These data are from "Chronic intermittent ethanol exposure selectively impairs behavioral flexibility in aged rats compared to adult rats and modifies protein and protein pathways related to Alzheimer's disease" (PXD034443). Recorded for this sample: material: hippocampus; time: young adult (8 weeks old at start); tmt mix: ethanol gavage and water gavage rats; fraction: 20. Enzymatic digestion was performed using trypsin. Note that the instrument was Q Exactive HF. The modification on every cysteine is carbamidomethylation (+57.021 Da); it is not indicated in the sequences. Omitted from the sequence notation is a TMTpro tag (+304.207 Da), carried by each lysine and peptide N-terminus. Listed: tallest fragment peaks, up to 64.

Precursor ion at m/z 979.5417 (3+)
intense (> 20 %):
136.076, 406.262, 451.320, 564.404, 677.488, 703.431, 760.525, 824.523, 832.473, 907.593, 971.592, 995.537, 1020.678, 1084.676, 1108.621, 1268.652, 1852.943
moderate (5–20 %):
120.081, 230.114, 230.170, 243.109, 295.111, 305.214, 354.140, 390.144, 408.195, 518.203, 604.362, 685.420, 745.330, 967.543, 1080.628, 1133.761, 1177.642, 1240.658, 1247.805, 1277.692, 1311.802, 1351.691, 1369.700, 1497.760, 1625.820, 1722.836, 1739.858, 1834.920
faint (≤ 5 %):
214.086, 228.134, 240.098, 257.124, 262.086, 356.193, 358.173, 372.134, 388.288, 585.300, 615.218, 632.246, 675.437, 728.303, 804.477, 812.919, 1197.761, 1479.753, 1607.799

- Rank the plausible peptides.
  TPTVEYICTQQNILFM[+15.9949]LLK
Estimated confidence: near certain
Alternatives: none close

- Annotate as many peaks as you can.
  Imm-F: 120.081
Imm-Y: 136.076
int NI: 228.134
int TQ: 230.114
int QN: 243.109
int QQ: 257.124
int CT: 262.086
int FM[+15.9949]: 295.111
cleaved tag: 305.214
int QNI: 356.193
int TQQ: 358.173
int CTQ-H2O: 372.134
int CTQ: 390.144
b1: 406.262
int LFM[+15.9949]: 408.195
y1: 451.320
int CTQQ: 518.203
y2: 564.404
b3: 604.362
a4: 675.437
y3: 677.488
b4-H2O: 685.420
b4: 703.431
y4-CH4SO: 760.525
a5: 804.477
y4: 824.523
b5: 832.473
y5-CH4SO: 907.593
a6: 967.543
y5: 971.592
b6: 995.537
y6-CH4SO: 1020.678
a7: 1080.628
y6: 1084.676
b7: 1108.621
y7-CH4SO: 1133.761
y7: 1197.761
a8: 1240.658
y8-CH4SO: 1247.805
b8: 1268.652
y8: 1311.802
b9-H2O: 1351.691
b9: 1369.700
b10-H2O: 1479.753
b10: 1497.760
b11-H2O: 1607.799
b11: 1625.820
b12-NH3: 1722.836
b12: 1739.858
b13-H2O: 1834.920
b13: 1852.943

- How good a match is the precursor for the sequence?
  From the calculated m/z, 979.5422, an error of -0.5 ppm follows.

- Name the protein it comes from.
  Calcium binding protein 39 (Cab39, A0A0G2JZH0), residues 215 to 233.